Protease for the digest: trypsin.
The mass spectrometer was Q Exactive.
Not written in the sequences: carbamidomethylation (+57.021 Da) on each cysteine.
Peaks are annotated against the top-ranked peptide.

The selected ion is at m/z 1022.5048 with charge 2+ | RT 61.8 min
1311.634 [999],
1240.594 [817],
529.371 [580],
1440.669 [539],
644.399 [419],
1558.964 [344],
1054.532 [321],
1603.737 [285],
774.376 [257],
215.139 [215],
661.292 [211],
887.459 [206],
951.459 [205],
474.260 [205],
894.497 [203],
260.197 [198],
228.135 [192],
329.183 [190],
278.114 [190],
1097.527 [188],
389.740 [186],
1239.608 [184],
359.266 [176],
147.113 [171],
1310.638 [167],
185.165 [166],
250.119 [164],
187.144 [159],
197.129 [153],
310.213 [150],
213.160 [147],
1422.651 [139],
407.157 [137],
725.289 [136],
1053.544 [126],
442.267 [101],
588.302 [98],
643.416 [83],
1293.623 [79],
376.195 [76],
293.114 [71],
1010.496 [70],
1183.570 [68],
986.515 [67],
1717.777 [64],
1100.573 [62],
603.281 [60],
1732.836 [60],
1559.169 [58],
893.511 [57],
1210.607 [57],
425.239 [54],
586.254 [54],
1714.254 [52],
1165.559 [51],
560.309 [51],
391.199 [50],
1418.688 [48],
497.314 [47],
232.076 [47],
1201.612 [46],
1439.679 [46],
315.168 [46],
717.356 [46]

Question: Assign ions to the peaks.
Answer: 147.11 y1, 260.20 y2, 359.27 y3, 529.37 y5, 643.42 y6, 893.51 y8, 1053.54 y9, 1239.61 y11, 1310.64 y12, 1439.68 y13, 215.14 b2, 442.27 b4, 1165.56 y10-17, 1293.62 y12-17, 1422.65 y13-17, 197.13 b2-18, 310.21 b3-18, 425.24 b4-17, 588.30 b5-17, 187.14 a2, 329.18 int(TIN), 391.20 int(INY), 407.16 int(NYE)

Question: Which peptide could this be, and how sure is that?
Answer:
* LTINYEAGECSYNGIVLK (prob. 99%)

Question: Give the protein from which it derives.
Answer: Pyruvate, phosphate dikinase (ppdK, A0A0B7GVS2, Treponema phagedenis), residues 491 to 508.

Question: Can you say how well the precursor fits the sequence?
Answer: With a calculated m/z of 1022.5064, the error comes to -1.6 ppm.

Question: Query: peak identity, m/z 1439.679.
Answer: The peak at m/z 1439.679 is y13: the last 13 residues (EAGECSYNGIVLK), charge 1+.

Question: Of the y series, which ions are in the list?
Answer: y1, y2, y3, y5, y6, y8, y9, y11, y12 and y13.